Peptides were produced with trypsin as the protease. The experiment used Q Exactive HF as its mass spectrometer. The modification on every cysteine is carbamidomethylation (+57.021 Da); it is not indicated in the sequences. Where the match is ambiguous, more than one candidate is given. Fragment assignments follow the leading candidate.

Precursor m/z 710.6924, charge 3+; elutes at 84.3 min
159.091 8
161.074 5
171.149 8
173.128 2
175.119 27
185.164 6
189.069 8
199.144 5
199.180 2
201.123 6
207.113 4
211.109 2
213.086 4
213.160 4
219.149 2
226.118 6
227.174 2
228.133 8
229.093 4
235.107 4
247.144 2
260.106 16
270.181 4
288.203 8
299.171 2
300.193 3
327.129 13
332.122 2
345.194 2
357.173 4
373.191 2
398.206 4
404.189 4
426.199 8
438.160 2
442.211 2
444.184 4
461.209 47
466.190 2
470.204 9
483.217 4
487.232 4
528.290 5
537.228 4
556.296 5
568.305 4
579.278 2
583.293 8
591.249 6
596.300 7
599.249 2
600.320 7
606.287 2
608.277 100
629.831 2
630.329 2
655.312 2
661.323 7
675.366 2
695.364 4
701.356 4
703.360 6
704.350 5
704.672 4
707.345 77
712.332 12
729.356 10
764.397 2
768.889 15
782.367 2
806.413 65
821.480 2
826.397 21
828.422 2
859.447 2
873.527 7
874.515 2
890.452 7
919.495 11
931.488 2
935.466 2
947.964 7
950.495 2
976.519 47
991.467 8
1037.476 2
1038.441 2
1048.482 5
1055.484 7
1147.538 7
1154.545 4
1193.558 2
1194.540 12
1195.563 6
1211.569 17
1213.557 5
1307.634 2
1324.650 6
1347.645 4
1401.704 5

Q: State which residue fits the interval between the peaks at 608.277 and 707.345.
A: The observed gap, 99.068, agrees with the residue mass of valine (V), 99.068.

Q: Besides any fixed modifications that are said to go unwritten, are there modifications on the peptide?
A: No modifications to list.

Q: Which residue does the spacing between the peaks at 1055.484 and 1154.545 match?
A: The residue matching the gap of 99.061 is valine (V), residue mass 99.068.

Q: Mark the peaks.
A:
y(1) +R 175.12
y(3) +ND 404.19
y(4) +G 461.21
y(5) +F 608.28
y(6) +V 707.35
y(7) +V 806.41
y(8) +I 919.50
y(9) +G 976.52
y(13) 1401.70
y(13)^2 701.36
b(2) +GM 189.07
b(3) +A 260.11
b(4) +L 373.19
b(5) +N 487.23
b(6) +L 600.32
b(7) +E 729.36
b(8) +P 826.40
b(10) +DN 1055.48
b(11) +V 1154.55
b(12) +G 1211.57
b(13) +I 1324.65
y(4)-NH3 444.18
y(5)-NH3 591.25
b(5)-NH3 470.20
b(6)-NH3 583.29
b(7)-NH3 712.33
b(10)-H2O 1037.48
b(10)-NH3 1038.44
b(12)-H2O 1193.56
b(12)-NH3 1194.54
b(13)-NH3 1307.63
a(2) 161.07
a(4) 345.19
int. VV-CO 171.15
int. IV-CO 185.16
int. VV 199.14
int. PD 213.09
int. IV 213.16
int. VF-CO 219.15
int. LN 228.13
int. VF 247.14
int. VGI 270.18
int. ALN 299.17
int. PDN 327.13
int. NLE 357.17
int. PDNV 426.20
int. PDNVG 483.22
int. PDNVGI 596.30

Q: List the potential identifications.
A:
- GMALNLEPDNVGIVVFGNDR 0.99